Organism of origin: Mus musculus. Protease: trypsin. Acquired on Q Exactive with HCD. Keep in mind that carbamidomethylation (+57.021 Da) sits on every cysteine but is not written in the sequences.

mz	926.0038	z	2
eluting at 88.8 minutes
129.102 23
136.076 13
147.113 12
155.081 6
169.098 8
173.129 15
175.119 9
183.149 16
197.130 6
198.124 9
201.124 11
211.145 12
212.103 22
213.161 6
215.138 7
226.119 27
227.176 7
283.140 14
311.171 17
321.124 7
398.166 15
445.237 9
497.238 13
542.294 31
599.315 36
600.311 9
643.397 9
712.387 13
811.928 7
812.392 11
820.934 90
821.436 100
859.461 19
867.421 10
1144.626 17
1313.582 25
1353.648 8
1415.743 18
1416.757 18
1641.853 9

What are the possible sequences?
PLPQGDVTALFLGPPGSGK
Confidence: 99%

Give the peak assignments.
821.436: y17++ isotope, 820.934: y17++, 599.315: y7+, 542.294: y6+, 129.102: y1-H2O+, 859.461: y9+, 1416.757: y15+ isotope, 1415.743: y15+, 1144.626: y12+, 183.149: a2+, 398.166: PQGD internal, 283.140: PQG internal, 712.387: y8+, 211.145: b2+, 147.113: y1+, 445.237: y5+, 811.928: y17-H2O++

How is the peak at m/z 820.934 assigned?
Identity of m/z 820.934: y17++ - the last 17 residues (PQGDVTALFLGPPGSGK), charge 2+.